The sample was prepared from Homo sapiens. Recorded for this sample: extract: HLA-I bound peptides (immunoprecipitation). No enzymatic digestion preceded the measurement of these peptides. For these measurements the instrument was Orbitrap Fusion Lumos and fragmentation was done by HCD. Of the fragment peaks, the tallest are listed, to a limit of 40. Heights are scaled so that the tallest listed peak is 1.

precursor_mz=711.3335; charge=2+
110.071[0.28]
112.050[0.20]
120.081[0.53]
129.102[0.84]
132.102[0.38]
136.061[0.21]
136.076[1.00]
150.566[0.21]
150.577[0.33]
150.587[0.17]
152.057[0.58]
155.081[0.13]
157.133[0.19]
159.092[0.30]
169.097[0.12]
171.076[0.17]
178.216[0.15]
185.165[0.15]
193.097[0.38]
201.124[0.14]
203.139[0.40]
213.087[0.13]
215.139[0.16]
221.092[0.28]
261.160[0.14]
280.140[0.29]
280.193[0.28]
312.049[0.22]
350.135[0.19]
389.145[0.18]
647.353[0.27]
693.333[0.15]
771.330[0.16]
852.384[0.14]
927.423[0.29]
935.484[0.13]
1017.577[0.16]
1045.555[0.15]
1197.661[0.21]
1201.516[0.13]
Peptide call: WSDLGPDVGYEAI, very likely, 90%
Modifications: none
Theoretical neutral mass: 1420.6511 Da
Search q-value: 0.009
From protein: Apoptosis-inducing factor 1, mitochondrial (AIFM1, O95831)
Location: 483-495
Observed mass: 1420.652 Da
Ions assigned: [(136.076, "Imm-Y"), (203.139, "y2"), (132.102, "y1"), (159.092, "Imm-W"), (927.423, "b9"), (350.135, "internal GYE"), (389.145, "b3"), (771.330, "b7"), (852.384, "b8-H2O"), (1201.516, "b11-H2O")]